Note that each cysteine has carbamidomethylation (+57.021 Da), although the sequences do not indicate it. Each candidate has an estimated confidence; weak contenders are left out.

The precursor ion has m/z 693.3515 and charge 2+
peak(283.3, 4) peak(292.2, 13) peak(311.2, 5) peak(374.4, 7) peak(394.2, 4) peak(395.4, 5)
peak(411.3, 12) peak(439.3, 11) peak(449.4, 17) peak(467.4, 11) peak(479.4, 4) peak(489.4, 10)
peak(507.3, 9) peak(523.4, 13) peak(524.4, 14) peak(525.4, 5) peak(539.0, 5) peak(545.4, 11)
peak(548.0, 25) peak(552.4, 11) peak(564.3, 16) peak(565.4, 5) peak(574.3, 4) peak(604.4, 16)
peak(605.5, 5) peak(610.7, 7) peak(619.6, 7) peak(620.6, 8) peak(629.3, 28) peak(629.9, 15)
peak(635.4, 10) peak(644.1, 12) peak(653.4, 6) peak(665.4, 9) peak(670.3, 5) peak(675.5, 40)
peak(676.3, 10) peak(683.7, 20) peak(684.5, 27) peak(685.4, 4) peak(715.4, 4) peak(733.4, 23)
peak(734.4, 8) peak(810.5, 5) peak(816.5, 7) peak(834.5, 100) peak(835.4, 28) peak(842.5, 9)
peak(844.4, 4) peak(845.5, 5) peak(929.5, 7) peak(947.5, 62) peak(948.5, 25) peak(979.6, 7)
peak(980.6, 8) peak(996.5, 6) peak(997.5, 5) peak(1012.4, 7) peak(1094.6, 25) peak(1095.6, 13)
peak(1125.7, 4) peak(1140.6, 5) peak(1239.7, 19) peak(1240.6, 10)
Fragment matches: 292.2 b3, 374.4 y3, 411.3 a4, 439.3 b4, 489.4 y4, 524.4 a5, 548.0 y9++, 552.4 b5, 604.4 y5, 605.5 y5 13C, 629.3 y10++, 635.4 b6-H2O, 653.4 b6, 684.5 prec-H2O++, 715.4 y6-H2O, 733.4 y6, 734.4 y6 13C, 816.5 y7-H2O, 834.5 y7, 835.4 y7 13C, 929.5 y8-H2O, 947.5 y8, 948.5 y8 13C, 1012.4 b9, 1094.6 y9, 1095.6 y9 13C, 1140.6 b10, 1239.7 b11, 1240.6 b11 13C
First choice: GAYFLTEDDKVK, confident, 99%
Modifications: none
Precursor error: +0.7 ppm
Intensity explained: 64%
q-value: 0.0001
Residues the ladder does not order: G1-A2

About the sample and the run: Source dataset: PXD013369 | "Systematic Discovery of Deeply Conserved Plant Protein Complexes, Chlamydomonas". Source species: Chlamydomonas reinhardtii. Recorded for this sample: run type: fraction series; material: whole cells; fraction: 50. Digest: trypsin. Fragmentation method: CID. Low-resolution MS/MS; allow 0.5 m/z on fragment masses.